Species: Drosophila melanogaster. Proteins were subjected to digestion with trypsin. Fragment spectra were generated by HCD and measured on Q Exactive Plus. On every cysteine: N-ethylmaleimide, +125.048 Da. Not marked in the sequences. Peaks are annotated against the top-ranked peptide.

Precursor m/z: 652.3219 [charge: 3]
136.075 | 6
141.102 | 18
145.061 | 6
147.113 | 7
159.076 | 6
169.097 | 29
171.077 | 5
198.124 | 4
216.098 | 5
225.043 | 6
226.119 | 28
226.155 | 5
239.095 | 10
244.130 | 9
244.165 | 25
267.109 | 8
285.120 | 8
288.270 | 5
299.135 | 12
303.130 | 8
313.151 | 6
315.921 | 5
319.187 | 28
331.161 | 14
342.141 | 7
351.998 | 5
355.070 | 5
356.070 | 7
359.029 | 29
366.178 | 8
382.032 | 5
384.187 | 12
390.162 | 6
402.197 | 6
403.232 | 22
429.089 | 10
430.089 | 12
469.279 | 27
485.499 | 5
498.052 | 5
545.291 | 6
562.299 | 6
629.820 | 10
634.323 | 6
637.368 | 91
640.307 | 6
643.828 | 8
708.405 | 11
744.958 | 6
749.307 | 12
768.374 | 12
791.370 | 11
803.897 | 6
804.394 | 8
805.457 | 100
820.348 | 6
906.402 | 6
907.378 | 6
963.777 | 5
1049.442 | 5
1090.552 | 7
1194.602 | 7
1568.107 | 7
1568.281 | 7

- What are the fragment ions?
  internal PA-CO = 141.102, b2 = 145.061, y1 = 147.113, internal SA = 159.076, internal PA = 169.097, internal NT = 216.098, b3-H2O = 226.119, y2-H2O = 226.155, b3 = 244.130, y2 = 244.165, internal SNT-H2O = 285.120, internal SNT = 303.130, b4-H2O = 313.151, y6++ = 319.187, b4 = 331.161, b5-H2O = 384.187, internal SSNT = 390.162, b5 = 402.197, y8++ = 403.232, y4 = 469.279, y11-H2O++ = 545.291, internal PAPAPQ = 562.299, y6 = 637.368, y7 = 708.405, y17-H2O++ = 768.374, y18-H2O++ = 803.897, y18-NH3++ = 804.394, y8 = 805.457, b13 = 1049.442, y11-NH3 = 1090.552, y12 = 1194.602

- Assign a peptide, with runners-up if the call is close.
    GSVSAGSGSASSNTPAPAPQPK: 0.99